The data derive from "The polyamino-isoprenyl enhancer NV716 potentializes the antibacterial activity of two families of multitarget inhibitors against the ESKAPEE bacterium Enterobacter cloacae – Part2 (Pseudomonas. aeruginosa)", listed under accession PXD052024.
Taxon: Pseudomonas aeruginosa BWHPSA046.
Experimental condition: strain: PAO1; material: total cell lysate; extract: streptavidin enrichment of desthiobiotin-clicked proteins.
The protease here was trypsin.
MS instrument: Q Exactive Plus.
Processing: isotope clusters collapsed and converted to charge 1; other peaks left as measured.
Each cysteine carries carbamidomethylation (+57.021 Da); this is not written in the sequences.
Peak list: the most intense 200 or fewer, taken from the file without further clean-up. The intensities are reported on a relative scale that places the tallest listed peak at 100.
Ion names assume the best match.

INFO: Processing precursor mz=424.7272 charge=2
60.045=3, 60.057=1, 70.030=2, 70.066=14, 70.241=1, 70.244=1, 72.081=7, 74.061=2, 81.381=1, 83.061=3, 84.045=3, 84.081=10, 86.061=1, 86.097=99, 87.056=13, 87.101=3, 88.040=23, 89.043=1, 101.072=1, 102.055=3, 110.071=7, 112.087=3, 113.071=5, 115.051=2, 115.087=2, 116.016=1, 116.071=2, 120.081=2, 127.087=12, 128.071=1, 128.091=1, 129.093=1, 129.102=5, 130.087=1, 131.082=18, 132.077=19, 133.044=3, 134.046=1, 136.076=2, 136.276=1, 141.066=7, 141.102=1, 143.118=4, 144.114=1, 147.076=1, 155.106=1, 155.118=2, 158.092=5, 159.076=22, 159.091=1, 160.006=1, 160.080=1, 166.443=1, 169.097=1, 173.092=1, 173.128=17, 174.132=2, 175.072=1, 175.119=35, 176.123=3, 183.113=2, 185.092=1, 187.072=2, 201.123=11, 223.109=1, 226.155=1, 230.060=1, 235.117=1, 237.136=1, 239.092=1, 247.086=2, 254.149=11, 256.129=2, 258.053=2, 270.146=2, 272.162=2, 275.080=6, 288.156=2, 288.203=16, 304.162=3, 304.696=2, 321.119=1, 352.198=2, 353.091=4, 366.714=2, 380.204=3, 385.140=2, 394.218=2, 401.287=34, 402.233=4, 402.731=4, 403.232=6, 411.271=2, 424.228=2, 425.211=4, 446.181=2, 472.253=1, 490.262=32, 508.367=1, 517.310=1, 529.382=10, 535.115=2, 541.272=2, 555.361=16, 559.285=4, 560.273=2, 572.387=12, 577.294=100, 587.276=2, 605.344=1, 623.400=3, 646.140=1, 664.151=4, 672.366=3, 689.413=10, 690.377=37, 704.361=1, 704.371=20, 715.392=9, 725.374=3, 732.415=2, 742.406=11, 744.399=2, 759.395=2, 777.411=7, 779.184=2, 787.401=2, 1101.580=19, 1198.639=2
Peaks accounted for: 577.294 (y5), 86.097 (L/I immonium), 690.377 (y6), 175.119 (y1), 490.262 (y4), 159.076 (b2), 131.082 (a2), 173.128 (int SL-CO), 201.123 (int SL), 254.149 (b3-H2O), 72.081 (V immonium), 777.411 (y7), 141.066 (b2-H2O), 403.232 (y3), 158.092 (y1-NH3), 559.285 (y5-H2O), 380.204 (y7-H2O++), 672.366 (y6-H2O), 60.045 (S immonium), 112.087 (R-NH3 immonium), 176.123 (y1 13C), 87.101 (L/I immonium 13C), 304.162 (y2), 84.045 (E-H2O immonium), 102.055 (E immonium), 270.146 (int SLS-H2O), 183.113 (int SL-H2O), 288.156 (int SLS), 759.395 (y7-H2O), 560.273 (y5-NH3), 174.132 (int SL-CO 13C), 272.162 (b3), 472.253 (y4-H2O), 160.080 (b2 13C), 147.076 (int SS-CO), 175.072 (int SS)
Candidate peptides:
1. ASLSSVER - 0.99
PTMs: none
Formula: C34H61N11O14
Calculated monoisotopic mass: 847.4399 Da
Precursor mass error: -0.1 ppm
Cleavages seen: 7 of 7
Neutral mass: 847.440 Da
Residues whose order the peaks leave open: none